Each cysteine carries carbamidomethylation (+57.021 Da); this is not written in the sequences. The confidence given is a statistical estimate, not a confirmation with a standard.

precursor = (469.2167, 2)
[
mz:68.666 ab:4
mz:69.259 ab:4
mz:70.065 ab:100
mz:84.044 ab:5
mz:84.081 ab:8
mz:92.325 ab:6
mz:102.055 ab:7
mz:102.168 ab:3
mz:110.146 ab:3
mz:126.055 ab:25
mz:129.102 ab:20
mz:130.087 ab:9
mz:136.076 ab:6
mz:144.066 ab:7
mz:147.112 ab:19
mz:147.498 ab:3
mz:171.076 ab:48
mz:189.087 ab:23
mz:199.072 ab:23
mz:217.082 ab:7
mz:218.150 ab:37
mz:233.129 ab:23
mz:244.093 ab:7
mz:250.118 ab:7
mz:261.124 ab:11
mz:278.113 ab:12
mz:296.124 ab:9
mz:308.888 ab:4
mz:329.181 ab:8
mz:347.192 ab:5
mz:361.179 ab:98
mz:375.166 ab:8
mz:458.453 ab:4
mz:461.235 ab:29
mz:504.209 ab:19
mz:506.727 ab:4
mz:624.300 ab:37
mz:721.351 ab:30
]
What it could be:
- ESPYNEAK 99%
Modified residues: none
Elemental formula: C40H60N10O16
Precursor mass error: -0.0 ppm
Share of listed intensity explained: 83%
Interpreted peaks: [(147.112, "y1"), (218.150, "y2"), (347.192, "y3"), (461.235, "y4"), (624.300, "y5"), (721.351, "y6"), (361.179, "y6^2"), (217.082, "b2"), (129.102, "y1-18"), (130.087, "y1-17"), (329.181, "y3-18"), (199.072, "b2-18"), (296.124, "b3-18"), (102.055, "a1"), (189.087, "a2"), (233.129, "internal PY-28"), (244.093, "internal NE"), (250.118, "internal YN-28"), (261.124, "internal PY"), (278.113, "internal YN"), (375.166, "internal PYN"), (504.209, "internal PYNE"), (70.065, "imm(P)"), (84.044, "imm(E-18)"), (84.081, "imm(K-17)"), (136.076, "imm(Y)")]

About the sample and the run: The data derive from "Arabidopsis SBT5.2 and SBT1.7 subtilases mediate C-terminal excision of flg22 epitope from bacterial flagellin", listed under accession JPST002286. Recorded for this sample: organism: Arabidopsis thaliana; strain: Columbia; material: native 2D gel piece of submerged culture medium; genotype: wild type; medium: B5 liquid medium with 1% sucrose; extract: in-gel Lys-C/trypsin digest. Digestion of the proteins employed trypsin. MS2 spectra: HCD, acquired on Q Exactive.